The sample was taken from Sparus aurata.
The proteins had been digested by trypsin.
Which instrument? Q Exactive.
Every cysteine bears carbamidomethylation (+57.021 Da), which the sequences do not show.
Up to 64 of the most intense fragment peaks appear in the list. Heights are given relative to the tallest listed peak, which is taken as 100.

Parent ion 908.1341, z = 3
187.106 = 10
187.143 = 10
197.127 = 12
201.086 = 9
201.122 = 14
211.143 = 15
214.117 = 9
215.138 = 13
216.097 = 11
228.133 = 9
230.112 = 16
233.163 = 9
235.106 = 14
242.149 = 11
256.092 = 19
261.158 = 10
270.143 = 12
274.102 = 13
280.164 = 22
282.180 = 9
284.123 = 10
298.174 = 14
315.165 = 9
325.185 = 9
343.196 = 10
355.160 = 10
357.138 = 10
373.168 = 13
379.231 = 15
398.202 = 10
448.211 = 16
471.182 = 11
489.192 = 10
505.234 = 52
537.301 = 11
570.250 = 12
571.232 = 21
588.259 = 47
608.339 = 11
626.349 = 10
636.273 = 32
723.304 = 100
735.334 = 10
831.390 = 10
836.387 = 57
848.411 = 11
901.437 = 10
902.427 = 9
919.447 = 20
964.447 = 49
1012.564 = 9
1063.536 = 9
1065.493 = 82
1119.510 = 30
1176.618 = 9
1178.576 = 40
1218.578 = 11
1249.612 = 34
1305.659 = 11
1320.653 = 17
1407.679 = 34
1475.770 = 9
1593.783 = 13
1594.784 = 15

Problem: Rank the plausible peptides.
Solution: DSATNVFLAPISVSAALTQLSMGGSER
Conf.: 0.90

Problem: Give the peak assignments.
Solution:
448.211: y(4)
505.234: y(5)
636.273: y(6)
723.304: y(7)
836.387: y(8)
964.447: y(9)
1065.493: y(10)
1178.576: y(11)
1249.612: y(12)
1320.653: y(13)
1407.679: y(14)
1593.783: y(16)
274.102: b(3)
489.192: b(5)
588.259: b(6)
848.411: b(8)
919.447: b(9)
216.097: y(4)-NH3++
256.092: b(3)-H2O
357.138: b(4)-H2O
471.182: b(5)-H2O
570.250: b(6)-H2O
571.232: b(6)-NH3
831.390: b(8)-NH3
901.437: b(9)-H2O
902.427: b(9)-NH3
187.106: internal-SV
187.143: internal-LT-CO
197.127: internal-LT-H2O
201.122: internal-IS
211.143: internal-PI
214.117: internal-NV
215.138: internal-LT
230.112: internal-TQ
233.163: internal-FL-CO
242.149: internal-QL
261.158: internal-FL
280.164: internal-PIS-H2O
282.180: internal-LAP
298.174: internal-PIS
315.165: internal-TNV
325.185: internal-LTQ-H2O
343.196: internal-LTQ
1594.784: y(16) M+1